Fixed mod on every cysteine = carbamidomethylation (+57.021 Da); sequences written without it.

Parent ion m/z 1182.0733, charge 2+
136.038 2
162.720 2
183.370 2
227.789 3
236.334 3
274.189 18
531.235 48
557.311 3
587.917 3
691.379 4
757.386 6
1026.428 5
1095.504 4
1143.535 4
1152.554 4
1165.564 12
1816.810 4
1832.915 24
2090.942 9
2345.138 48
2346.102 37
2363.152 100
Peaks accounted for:
y2	274.189
b4	531.235
y5	557.311
y7	757.386
b9	1026.428
y17	1832.915
precursor	2363.152
Possible identities:
1. QMRDPPEGDVIRPDAEPADVR: 0.90
Modified residues: none
Calculated monoisotopic mass: 2362.1336 Da
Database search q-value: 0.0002
Protein match: Ras-related protein Rab-11A (LOC113496854, A0A7E5VUJ8)
Taxon: Trichoplusia ni

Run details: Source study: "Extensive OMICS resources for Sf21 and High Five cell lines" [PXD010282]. Species listed for the study: Spodoptera frugiperda and Trichoplusia ni. Recorded for this sample: strain: High Five; material: cells; extract: tryptic peptides, high pH reversed-phase prefractionated; method: MaxQuant Andromeda peak list, HCD FTMS. The proteins underwent trypsin digestion. Where isotope peaks gave a fragment's charge, it was converted to its singly charged m/z.